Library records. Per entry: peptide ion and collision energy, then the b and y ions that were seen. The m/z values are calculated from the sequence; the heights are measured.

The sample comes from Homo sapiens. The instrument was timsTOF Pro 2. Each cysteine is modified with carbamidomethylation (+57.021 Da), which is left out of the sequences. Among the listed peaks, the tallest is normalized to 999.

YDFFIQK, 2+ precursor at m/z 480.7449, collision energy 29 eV
275.171 [437] "y2+"
279.098 [257] "b2+"
388.255 [467] "y3+"
426.166 [272] "b3+"
535.324 [60] "y4+"
573.234 [140] "b4+"
682.392 [350] "y5+"
797.419 [999] "y6+"
814.377 [125] "b6+"

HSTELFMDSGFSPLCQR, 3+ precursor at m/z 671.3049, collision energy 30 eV
303.178 [151] "y2+"
326.146 [93] "b3+"
337.176 [281] "y5++"
380.692 [492] "y6++"
423.694 [76] "b7++"
455.188 [239] "b4+"
463.208 [269] "y3+"
481.208 [83] "b8++"
524.724 [125] "b9++"
526.253 [245] "y9++"
553.235 [142] "b10++"
568.273 [336] "b5+"
576.292 [369] "y4+"
626.769 [170] "b11++"
649.287 [74] "y11++"
670.285 [306] "b12++"
673.345 [999] "y5+"
715.341 [306] "b6+"
718.811 [263] "b13++"
760.377 [742] "y6+"
775.353 [156] "b14++"
846.381 [216] "b7+"
907.445 [272] "y7+"
961.408 [110] "b8+"
964.467 [146] "y8+"
1048.440 [114] "b9+"
1051.499 [116] "y9+"
1105.462 [155] "b10+"
1166.526 [154] "y10+"
1252.530 [121] "b11+"
1297.566 [43] "y11+"
1339.562 [169] "b12+"
1549.699 [57] "b14+"

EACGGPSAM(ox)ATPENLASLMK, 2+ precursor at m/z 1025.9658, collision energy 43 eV
478.269 [999] "y4+"
549.307 [445] "y5+"
659.245 [937] "b7+"
730.282 [632] "b8+"
776.433 [399] "y7+"
877.318 [518] "b9+"
905.476 [254] "y8+"
1002.529 [528] "y9+"
1049.403 [652] "b11+"
1174.614 [300] "y11+"
1275.498 [269] "b13+"

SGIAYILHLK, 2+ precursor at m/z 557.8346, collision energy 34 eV
258.145 [662] "b3+"
260.197 [397] "y2+"
329.182 [999] "b4+"
397.256 [765] "y3+"
492.245 [446] "b5+"
510.340 [751] "y4+"
605.329 [390] "b6+"
623.424 [478] "y5+"
718.413 [453] "b7+"
786.487 [524] "y6+"
855.472 [556] "b8+"
857.524 [755] "y7+"
970.608 [205] "y8+"
1027.630 [730] "y9+"

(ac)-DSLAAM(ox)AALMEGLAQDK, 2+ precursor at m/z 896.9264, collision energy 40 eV
390.198 [741] "y3+"
461.235 [669] "y4+"
574.320 [999] "y5+"
647.271 [604] "b6+"
1219.533 [322] "b12+"

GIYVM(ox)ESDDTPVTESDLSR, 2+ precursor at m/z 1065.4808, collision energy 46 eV
262.151 [531] "y2+"
334.176 [523] "b3+"
375.235 [506] "y3+"
577.294 [687] "y5+"
580.280 [999] "b5+"
706.337 [514] "y6+"
709.323 [607] "b6+"
796.355 [548] "b7+"
807.384 [211] "y7+"
1003.505 [392] "y9+"
1104.553 [430] "y10+"
1127.456 [708] "b10+"
1219.580 [249] "y11+"
1334.607 [371] "y12+"
1421.639 [181] "y13+"
1697.717 [497] "y15+"

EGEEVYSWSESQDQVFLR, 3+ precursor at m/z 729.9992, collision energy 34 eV
288.203 [356] "y2+"
435.271 [472] "y3+"
496.762 [370] "y8++"
534.340 [313] "y4+"
544.225 [350] "b5+"
561.283 [680] "y9++"
604.799 [999] "y10++"
662.398 [236] "y5+"
697.839 [313] "y11++"
707.288 [327] "b6+"
741.355 [370] "y12++"
777.425 [236] "y6+"
794.320 [472] "b7+"
822.886 [467] "y13++"
872.420 [384] "y14++"
905.484 [88] "y7+"
980.400 [250] "b8+"
992.516 [310] "y8+"
1067.432 [273] "b9+"
1121.559 [435] "y9+"
1208.591 [213] "y10+"

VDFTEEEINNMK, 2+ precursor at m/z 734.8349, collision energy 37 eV
362.171 [645] "b3+"
392.196 [274] "y3+"
463.219 [382] "b4+"
506.239 [715] "y4+"
592.261 [134] "b5+"
619.323 [547] "y5+"
721.304 [318] "b6+"
748.366 [519] "y6+"
850.346 [237] "b7+"
877.408 [999] "y7+"
963.431 [343] "b8+"
1006.451 [855] "y8+"
1107.499 [57] "y9+"
1254.567 [250] "y10+"

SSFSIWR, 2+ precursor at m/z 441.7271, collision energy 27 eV
361.198 [758] "y2+"
474.282 [609] "y3+"
561.314 [999] "y4+"
708.335 [790] "b6+"
708.383 [565] "y5+"
795.415 [615] "y6+"

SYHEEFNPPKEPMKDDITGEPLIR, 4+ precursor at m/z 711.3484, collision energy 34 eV
249.674 [999] "y4++"
388.162 [573] "b3+"
498.340 [808] "y4+"
502.709 [529] "b8++"
517.204 [607] "b4+"
627.382 [543] "y5+"
646.247 [886] "b5+"
679.804 [529] "b11++"
684.404 [842] "y6+"
742.893 [725] "y13++"
785.452 [764] "y7+"
793.315 [622] "b6+"
793.851 [759] "b13++"
871.461 [455] "y15++"
898.536 [641] "y8+"
907.358 [401] "b7+"
968.514 [539] "y17++"
972.925 [274] "b16++"
1004.411 [387] "b8+"
1013.563 [294] "y9+"
1029.467 [598] "b17++"
1099.070 [710] "y19++"
1229.559 [206] "b10+"
1358.601 [240] "b11+"

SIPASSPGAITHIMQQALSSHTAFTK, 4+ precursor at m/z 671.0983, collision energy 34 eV
396.206 [999] "y7++"
466.266 [407] "y4+"
567.314 [342] "y5+"
746.385 [105] "b15++"
791.405 [382] "y7+"
878.437 [187] "y8+"
989.507 [175] "b20++"
991.521 [270] "y9+"
1062.558 [137] "y10+"
1070.054 [325] "y20++"
1157.086 [427] "y22++"

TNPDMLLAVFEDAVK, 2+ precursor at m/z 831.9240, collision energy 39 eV
317.218 [493] "y3+"
428.178 [298] "b4+"
432.245 [458] "y4+"
559.218 [305] "b5+"
561.288 [385] "y5+"
672.302 [350] "b6+"
708.356 [812] "y6+"
785.386 [416] "b7+"
807.425 [347] "y7+"
856.423 [999] "b8+"
878.462 [694] "y8+"
955.492 [461] "b9+"
991.546 [340] "y9+"
1102.560 [323] "b10+"
1104.630 [278] "y10+"
1235.670 [104] "y11+"
1350.697 [423] "y12+"
1447.750 [413] "y13+"